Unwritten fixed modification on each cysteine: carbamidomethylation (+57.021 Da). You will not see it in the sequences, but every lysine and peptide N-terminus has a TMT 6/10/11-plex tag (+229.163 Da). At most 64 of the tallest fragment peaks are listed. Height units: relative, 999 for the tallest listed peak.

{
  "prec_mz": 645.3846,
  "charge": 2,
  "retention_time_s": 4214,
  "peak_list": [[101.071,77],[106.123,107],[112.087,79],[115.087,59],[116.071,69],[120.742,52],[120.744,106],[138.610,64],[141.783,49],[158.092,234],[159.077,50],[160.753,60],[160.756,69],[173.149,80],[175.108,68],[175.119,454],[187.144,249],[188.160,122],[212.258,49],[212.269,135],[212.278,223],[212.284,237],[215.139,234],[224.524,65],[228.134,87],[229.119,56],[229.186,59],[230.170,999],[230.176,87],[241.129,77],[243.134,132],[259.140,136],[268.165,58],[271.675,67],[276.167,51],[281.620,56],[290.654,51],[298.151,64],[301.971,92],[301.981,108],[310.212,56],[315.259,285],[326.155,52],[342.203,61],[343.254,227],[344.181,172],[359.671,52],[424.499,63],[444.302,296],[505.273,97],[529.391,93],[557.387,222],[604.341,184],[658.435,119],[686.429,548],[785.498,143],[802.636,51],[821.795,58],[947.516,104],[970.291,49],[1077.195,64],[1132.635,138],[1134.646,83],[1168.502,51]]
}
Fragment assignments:
- imm. Q, 101.071
- imm. R-NH3, 112.087
- y1-NH3, 158.092
- y1, 175.119
- cleaved tag, 230.170
- y2-NH3, 259.140
- y2, 276.167
- a1, 315.259
- IEV internal, 342.203
- b1, 343.254
- TIE internal, 344.181
- b2, 444.302
- y4, 505.273
- a3, 529.391
- b3, 557.387
- y5, 604.341
- a4, 658.435
- b4, 686.429
- b5, 785.498
- y8, 947.516
ID: LTIEVQTTR (prob. 99%)
Formula: C53[13C]4H101N14[15N]O18 | Calculated monoisotopic mass: 1288.7554 Da | Precursor error: -0.5 ppm | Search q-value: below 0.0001 | Organism: Drosophila melanogaster | Residues whose order the peaks leave open: Q6-T7

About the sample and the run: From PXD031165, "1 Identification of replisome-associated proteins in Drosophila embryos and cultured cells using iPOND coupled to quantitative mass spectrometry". Origin (species): Drosophila melanogaster. Conditions of this sample: material: whole embryos; time: 3-5 h after egg laying (post-MZT); extract: iPOND streptavidin pull-down of EdU-labelled nascent chromatin; multiplexed conditions: EdU pulse and thymidine chase replicates. The protease used was trypsin. Method used for fragmentation: HCD.